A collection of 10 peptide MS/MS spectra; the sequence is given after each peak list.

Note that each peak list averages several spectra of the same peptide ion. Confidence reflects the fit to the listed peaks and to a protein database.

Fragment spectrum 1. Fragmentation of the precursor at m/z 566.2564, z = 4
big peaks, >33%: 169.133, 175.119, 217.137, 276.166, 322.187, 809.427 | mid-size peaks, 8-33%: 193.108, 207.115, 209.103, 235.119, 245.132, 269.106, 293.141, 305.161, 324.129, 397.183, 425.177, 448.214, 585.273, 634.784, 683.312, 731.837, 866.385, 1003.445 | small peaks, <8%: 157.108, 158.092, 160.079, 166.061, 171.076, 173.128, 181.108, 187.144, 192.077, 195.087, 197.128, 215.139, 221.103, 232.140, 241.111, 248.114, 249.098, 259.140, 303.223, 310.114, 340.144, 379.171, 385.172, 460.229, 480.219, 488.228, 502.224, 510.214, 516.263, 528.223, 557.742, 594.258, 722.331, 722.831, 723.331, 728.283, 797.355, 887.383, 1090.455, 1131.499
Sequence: LMTDAHMPPHQHGSHHGDTR
Probability correct: 99%
Competing matches: none close
Source protein: N-methyl-L-tryptophan oxidase (solA, P40874)
Taxon: Escherichia coli
Fragment matches:
m/z 175.119: y1
m/z 276.166: y2
m/z 448.214: y4
m/z 585.273: y5
m/z 293.141: y5++
m/z 722.331: y6
m/z 866.385: y8
m/z 1003.445: y9
m/z 502.224: y9++
m/z 634.784: y11++
m/z 683.312: y12++
m/z 731.837: y13++
m/z 488.228: y13+++
m/z 797.355: y14++
m/z 245.132: b2
m/z 1131.499: b10
m/z 157.108: y1-H2O
m/z 158.092: y1-NH3
m/z 259.140: y2-NH3
m/z 557.742: y10-NH3++
m/z 722.831: y13-H2O++
m/z 217.137: a2
m/z 181.108: int(AH-CO)
m/z 195.087: int(HG)
m/z 209.103: int(AH)
m/z 235.119: int(PH)
m/z 241.111: int(HM-CO)
m/z 269.106: int(HM)
m/z 310.114: int(HGD)
m/z 324.129: int(DAH)
m/z 340.144: int(AHM)
m/z 425.177: int(TDAH)
m/z 460.229: int(PPHQ)
m/z 723.331: y13-H2O++ isotope

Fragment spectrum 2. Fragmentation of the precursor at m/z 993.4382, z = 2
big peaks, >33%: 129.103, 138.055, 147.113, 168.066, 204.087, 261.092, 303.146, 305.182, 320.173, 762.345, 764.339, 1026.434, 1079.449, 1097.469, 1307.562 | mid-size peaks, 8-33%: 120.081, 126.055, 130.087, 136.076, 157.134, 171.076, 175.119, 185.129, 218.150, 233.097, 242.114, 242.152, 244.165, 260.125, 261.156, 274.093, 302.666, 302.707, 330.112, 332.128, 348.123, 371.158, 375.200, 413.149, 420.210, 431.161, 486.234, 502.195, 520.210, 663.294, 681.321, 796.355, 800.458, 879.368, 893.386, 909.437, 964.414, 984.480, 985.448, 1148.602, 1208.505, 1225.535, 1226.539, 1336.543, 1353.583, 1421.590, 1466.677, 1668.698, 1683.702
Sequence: MESTALQQAFDTC(cam)QNNK
Probability correct: 99%
Competing matches: none close
Fragment matches:
m/z 147.113: y1
m/z 261.156: y2
m/z 375.200: y3
m/z 663.294: y5
m/z 764.339: y6
m/z 879.368: y7
m/z 1026.434: y8
m/z 1097.469: y9
m/z 1225.535: y10
m/z 1353.583: y11
m/z 1466.677: y12
m/z 261.092: b2
m/z 348.123: b3
m/z 520.210: b5
m/z 129.103: y1-H2O
m/z 130.087: y1-NH3
m/z 486.234: y4-NH3
m/z 1079.449: y9-H2O
m/z 1208.505: y10-NH3
m/z 330.112: b3-H2O
m/z 431.161: b4-H2O
m/z 502.195: b5-H2O
m/z 233.097: a2
m/z 242.114: int(STA-H2O)
m/z 260.125: int(STA)
m/z 120.081: immonium F
m/z 1226.539: y10 isotope

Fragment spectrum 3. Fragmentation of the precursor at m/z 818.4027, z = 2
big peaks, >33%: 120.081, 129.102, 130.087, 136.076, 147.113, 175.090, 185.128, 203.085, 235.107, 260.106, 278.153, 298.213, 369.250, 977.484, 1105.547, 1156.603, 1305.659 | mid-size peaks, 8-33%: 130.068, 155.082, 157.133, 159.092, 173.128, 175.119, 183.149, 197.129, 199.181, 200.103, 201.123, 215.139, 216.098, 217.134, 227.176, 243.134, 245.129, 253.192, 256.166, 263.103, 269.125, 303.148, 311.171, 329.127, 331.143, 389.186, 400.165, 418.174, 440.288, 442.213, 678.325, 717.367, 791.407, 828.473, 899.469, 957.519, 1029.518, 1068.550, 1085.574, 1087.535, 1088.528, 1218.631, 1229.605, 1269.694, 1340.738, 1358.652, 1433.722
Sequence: MAGASIQWLRDEMK
Probability correct: 99%
Competing matches: none close
Source protein: Glycerol kinase (glpK, P0A6F3)
Taxon: Escherichia coli
Fragment matches:
m/z 147.113: y1
m/z 278.153: y2
m/z 678.325: y5
m/z 791.407: y6
m/z 977.484: y7
m/z 1105.547: y8
m/z 1218.631: y9
m/z 1305.659: y10
m/z 1433.722: y12
m/z 717.367: y12++
m/z 203.085: b2
m/z 260.106: b3
m/z 331.143: b4
m/z 418.174: b5
m/z 1229.605: b11
m/z 1358.652: b12
m/z 129.102: y1-H2O
m/z 130.087: y1-NH3
m/z 389.186: y3-H2O
m/z 1087.535: y8-H2O
m/z 1088.528: y8-NH3
m/z 400.165: b5-H2O
m/z 175.090: a2
m/z 303.148: a4
m/z 173.128: int(SI-CO)
m/z 200.103: int(AGA)
m/z 201.123: int(SI)
m/z 216.098: int(GAS)
m/z 159.092: immonium W

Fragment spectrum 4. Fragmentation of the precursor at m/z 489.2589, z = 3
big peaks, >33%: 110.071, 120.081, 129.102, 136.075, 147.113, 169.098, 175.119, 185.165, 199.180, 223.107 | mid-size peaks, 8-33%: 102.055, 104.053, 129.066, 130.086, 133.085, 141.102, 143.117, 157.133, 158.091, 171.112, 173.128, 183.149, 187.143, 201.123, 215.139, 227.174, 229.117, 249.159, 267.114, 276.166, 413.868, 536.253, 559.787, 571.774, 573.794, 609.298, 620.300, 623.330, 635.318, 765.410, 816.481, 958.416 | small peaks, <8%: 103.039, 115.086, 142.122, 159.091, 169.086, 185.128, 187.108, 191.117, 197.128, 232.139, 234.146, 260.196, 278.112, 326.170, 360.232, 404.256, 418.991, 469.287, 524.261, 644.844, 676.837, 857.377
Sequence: LLPALTEFC(cam)HHK
Probability correct: 99%
Competing matches: none close
Source protein: Signal transduction histidine-protein kinase BarA (barA, P0AEC5)
Taxon: Escherichia coli
Fragment matches:
m/z 147.113: y1
m/z 857.377: y6
m/z 958.416: y7
m/z 536.253: y8++
m/z 571.774: y9++
m/z 620.300: y10++
m/z 413.868: y10+++
m/z 676.837: y11++
m/z 227.174: b2
m/z 129.102: y1-H2O
m/z 130.086: y1-NH3
m/z 199.180: a2
m/z 102.055: immonium E
m/z 110.071: immonium H
m/z 120.081: immonium F

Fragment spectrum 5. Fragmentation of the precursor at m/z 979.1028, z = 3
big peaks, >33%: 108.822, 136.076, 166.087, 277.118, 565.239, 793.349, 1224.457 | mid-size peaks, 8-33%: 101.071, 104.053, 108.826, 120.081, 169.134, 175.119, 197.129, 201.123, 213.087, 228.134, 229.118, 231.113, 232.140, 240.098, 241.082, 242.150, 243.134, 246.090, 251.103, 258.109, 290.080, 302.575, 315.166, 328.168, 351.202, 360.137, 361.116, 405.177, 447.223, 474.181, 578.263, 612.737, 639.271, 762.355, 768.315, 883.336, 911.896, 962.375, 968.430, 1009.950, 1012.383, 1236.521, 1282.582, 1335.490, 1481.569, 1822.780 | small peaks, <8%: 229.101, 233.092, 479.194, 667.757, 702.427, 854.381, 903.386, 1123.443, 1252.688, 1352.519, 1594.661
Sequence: LNSLFC(cam)SVAYSVLEQPDEDEGRDEY
Probability correct: 90%
Competing matches: none close
Source protein: Putative inorganic phosphate export protein YjbB (yjbB, P0AF43)
Taxon: Escherichia coli
Fragment matches:
m/z 639.271: y5
m/z 768.315: y6
m/z 883.336: y7
m/z 1012.383: y8
m/z 1224.457: y10
m/z 612.737: y10++
m/z 1352.519: y11
m/z 1481.569: y12
m/z 1594.661: y13
m/z 903.386: y23+++
m/z 228.134: b2
m/z 315.166: b3
m/z 1335.490: y11-NH3
m/z 667.757: y11-H2O++
m/z 101.071: immonium Q
m/z 120.081: immonium F
m/z 136.076: immonium Y

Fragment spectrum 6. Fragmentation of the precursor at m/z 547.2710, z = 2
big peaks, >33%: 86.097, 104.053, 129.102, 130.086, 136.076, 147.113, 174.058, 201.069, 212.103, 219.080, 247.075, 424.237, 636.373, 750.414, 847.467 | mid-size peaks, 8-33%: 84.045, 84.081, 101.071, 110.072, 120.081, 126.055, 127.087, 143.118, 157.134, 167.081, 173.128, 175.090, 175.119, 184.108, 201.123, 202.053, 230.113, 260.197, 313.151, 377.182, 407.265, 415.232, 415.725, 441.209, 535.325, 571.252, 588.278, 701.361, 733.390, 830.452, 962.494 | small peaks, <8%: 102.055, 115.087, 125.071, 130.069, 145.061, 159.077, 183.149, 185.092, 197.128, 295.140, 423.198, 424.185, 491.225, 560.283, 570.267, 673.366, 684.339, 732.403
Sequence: MDPNTQFLK
Probability correct: 99%
Competing matches: none close
Source protein: Sugar phosphatase YidA (yidA, P0A8Y5)
Taxon: Escherichia coli
Fragment matches:
m/z 147.113: y1
m/z 260.197: y2
m/z 407.265: y3
m/z 535.325: y4
m/z 636.373: y5
m/z 750.414: y6
m/z 847.467: y7
m/z 424.237: y7++
m/z 962.494: y8
m/z 247.075: b2
m/z 129.102: y1-H2O
m/z 130.086: y1-NH3
m/z 732.403: y6-H2O
m/z 733.390: y6-NH3
m/z 415.232: y7-H2O++
m/z 415.725: y7-NH3++
m/z 219.080: a2
m/z 184.108: int(PN-CO)
m/z 212.103: int(PN)
m/z 230.113: int(TQ)
m/z 295.140: int(PNT-H2O)
m/z 313.151: int(PNT)
m/z 377.182: int(TQF)
m/z 441.209: int(PNTQ)
m/z 491.225: int(NTQF)
m/z 588.278: int(PNTQF)
m/z 701.361: int(PNTQFL)
m/z 84.045: immonium Q-NH3
m/z 84.081: immonium K-NH3
m/z 86.097: immonium L/I
m/z 101.071: immonium Q
m/z 104.053: immonium M
m/z 120.081: immonium F

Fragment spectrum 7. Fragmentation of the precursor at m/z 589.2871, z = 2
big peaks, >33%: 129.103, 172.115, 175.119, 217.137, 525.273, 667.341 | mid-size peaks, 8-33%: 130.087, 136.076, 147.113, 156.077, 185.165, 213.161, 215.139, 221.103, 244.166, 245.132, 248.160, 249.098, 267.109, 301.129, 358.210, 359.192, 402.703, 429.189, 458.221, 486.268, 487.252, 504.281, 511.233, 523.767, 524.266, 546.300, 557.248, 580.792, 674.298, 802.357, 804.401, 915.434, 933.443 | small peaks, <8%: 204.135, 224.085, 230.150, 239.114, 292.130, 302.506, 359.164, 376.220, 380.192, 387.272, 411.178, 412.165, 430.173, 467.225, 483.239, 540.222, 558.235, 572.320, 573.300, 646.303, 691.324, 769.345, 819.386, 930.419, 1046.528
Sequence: MLEHYQQTK
Probability correct: 99%
Competing matches: none close
Source protein: Aldehyde dehydrogenase B (aldB, P37685)
Taxon: Escherichia coli
Fragment matches:
m/z 147.113: y1
m/z 248.160: y2
m/z 376.220: y3
m/z 504.281: y4
m/z 667.341: y5
m/z 804.401: y6
m/z 402.703: y6++
m/z 933.443: y7
m/z 467.225: y7++
m/z 1046.528: y8
m/z 523.767: y8++
m/z 245.132: b2
m/z 511.233: b4
m/z 674.298: b5
m/z 802.357: b6
m/z 930.419: b7
m/z 129.103: y1-H2O
m/z 130.087: y1-NH3
m/z 230.150: y2-H2O
m/z 358.210: y3-H2O
m/z 359.192: y3-NH3
m/z 486.268: y4-H2O
m/z 487.252: y4-NH3
m/z 915.434: y7-H2O
m/z 458.221: y7-H2O++
m/z 217.137: a2
m/z 483.239: a4
m/z 646.303: a5
m/z 239.114: int(EH-CO)
m/z 249.098: int(EH-H2O)
m/z 267.109: int(EH)
m/z 292.130: int(YQ)
m/z 301.129: int(HY)
m/z 380.192: int(LEH)
m/z 412.165: int(EHY-H2O)
m/z 429.189: int(HYQ)
m/z 430.173: int(EHY)
m/z 557.248: int(HYQQ)
m/z 558.235: int(EHYQ)
m/z 136.076: immonium Y

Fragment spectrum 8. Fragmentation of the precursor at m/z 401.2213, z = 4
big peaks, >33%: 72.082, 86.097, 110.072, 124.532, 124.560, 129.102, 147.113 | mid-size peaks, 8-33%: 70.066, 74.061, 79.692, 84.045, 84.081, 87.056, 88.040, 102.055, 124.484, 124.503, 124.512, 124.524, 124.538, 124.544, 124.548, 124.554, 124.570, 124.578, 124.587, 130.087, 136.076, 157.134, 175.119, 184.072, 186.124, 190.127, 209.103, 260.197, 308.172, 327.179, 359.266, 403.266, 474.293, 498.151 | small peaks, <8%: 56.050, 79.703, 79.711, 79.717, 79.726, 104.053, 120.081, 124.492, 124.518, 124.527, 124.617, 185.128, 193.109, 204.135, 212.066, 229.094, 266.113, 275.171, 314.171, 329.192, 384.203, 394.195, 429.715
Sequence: LTLN(deam)GDTAVELDVLK
Probability correct: 90%
Competing matches: none close
Source protein: Citrate synthase (gltA, P0ABH7)
Taxon: Escherichia coli
Fragment matches:
m/z 147.113: y1
m/z 74.061: y1++
m/z 260.197: y2
m/z 359.266: y3
m/z 474.293: y4
m/z 129.102: y1-H2O
m/z 130.087: y1-NH3
m/z 72.082: immonium V
m/z 84.045: immonium E-H2O
m/z 84.081: immonium K-NH3
m/z 86.097: immonium L/I
m/z 88.040: immonium D
m/z 102.055: immonium E

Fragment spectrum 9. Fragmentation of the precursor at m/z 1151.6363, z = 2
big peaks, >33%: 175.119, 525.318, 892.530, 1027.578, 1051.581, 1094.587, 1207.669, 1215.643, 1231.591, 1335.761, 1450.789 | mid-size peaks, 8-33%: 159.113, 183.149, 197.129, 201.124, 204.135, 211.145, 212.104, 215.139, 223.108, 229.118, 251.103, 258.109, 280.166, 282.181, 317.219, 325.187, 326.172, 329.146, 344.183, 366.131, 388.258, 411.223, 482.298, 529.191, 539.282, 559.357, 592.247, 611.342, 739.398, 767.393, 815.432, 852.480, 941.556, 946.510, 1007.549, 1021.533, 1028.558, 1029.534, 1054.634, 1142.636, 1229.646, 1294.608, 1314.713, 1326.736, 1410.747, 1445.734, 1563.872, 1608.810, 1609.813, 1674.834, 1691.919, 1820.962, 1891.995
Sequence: LSPIAEQLDKISDGYISALLR
Probability correct: 99%
Competing matches: none close
Source protein: Cytosol aminopeptidase (pepA, P68767)
Taxon: Escherichia coli
Fragment matches:
m/z 175.119: y1
m/z 559.357: y5
m/z 892.530: y8
m/z 1007.549: y9
m/z 1094.587: y10
m/z 1207.669: y11
m/z 1335.761: y12
m/z 1450.789: y13
m/z 1563.872: y14
m/z 1691.919: y15
m/z 1820.962: y16
m/z 1891.995: y17
m/z 946.510: y17++
m/z 1051.581: y19++
m/z 201.124: b2
m/z 482.298: b5
m/z 611.342: b6
m/z 739.398: b7
m/z 852.480: b8
m/z 1410.747: b13
m/z 280.166: b3-H2O
m/z 1142.636: prec-H2O++
m/z 183.149: int(PI-CO)
m/z 211.145: int(PI)
m/z 229.118: int(LD)
m/z 258.109: int(EQ)
m/z 282.181: int(PIA)
m/z 329.146: int(AEQ)
m/z 411.223: int(PIAE)
m/z 539.282: int(PIAEQ)

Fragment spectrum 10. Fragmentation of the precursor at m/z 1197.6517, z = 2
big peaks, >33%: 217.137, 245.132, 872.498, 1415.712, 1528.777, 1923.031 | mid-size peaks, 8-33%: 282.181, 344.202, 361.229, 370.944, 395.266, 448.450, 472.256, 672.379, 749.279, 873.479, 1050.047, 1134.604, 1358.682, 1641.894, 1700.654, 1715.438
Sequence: MIVQPLAIIGSHFDSIAAGNLAR
Probability correct: 90%
Competing matches: none close
Source protein: Methyl-accepting chemotaxis protein IV (tap, P07018)
Taxon: Escherichia coli
Fragment matches:
m/z 672.379: y7
m/z 872.498: y9
m/z 1134.604: y11
m/z 1358.682: y13
m/z 1415.712: y14
m/z 1528.777: y15
m/z 1641.894: y16
m/z 1923.031: y19
m/z 245.132: b2
m/z 344.202: b3
m/z 472.256: b4
m/z 217.137: a2
m/z 282.181: int(PLA)
m/z 395.266: int(PLAI)

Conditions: Organism: Escherichia coli. The method of fragmentation was HCD.